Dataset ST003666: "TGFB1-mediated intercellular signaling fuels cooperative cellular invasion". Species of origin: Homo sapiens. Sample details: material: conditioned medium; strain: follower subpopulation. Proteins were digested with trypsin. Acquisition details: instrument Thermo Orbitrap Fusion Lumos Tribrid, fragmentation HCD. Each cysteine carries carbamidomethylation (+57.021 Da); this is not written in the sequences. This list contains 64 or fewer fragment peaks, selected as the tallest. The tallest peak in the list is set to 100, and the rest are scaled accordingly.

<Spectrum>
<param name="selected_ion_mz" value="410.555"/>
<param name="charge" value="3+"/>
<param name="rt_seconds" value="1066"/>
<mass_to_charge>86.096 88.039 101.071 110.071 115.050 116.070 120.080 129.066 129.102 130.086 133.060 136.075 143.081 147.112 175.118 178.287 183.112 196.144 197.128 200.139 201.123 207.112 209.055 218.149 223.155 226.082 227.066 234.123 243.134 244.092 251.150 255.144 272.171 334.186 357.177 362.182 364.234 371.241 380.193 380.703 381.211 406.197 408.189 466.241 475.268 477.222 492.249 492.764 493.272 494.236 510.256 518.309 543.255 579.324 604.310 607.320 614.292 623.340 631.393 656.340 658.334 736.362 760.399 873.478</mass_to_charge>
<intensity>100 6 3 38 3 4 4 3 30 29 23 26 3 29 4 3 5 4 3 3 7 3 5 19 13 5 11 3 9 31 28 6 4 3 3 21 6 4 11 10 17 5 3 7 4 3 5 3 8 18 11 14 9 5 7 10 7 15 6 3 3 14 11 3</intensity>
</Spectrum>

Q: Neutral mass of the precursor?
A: It comes to 1228.643 Da, via (m/z − 1.00728) × 3.

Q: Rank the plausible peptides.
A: IDQLHLEYAK
Confidence in the match: very strong

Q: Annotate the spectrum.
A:
147.112: y1 +K
218.149: y2 +A
381.211: y3 +Y
510.256: y4 +E
623.340: y5 +L
760.399: y6 +H
380.703: y6 2+
873.478: y7 +L
357.177: b3 +IDQ
607.320: b5 +LH
129.102: y1-H2O
130.086: y1-NH3
200.139: y2-H2O
492.249: y4-H2O
492.764: y8-NH3 2+
201.123: a2
579.324: a5
223.155: internal LH-CO
243.134: internal LE
244.092: internal DQ
251.150: internal LH
362.182: internal HLE-H2O
364.234: internal LHL
380.193: internal HLE
406.197: internal LEY
494.236: internal DQLH
543.255: internal HLEY
86.096: immonium L/I
88.039: immonium D
101.071: immonium Q
110.071: immonium H
136.075: immonium Y

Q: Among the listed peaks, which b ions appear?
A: b3 and b5.

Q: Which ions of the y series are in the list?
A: y1, y2, y3, y4, y5, y6 and y7.

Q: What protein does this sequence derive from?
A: Alpha-actinin-4 (ACTN4, O43707), residues 526 to 535.

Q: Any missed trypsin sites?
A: Zero missed sites.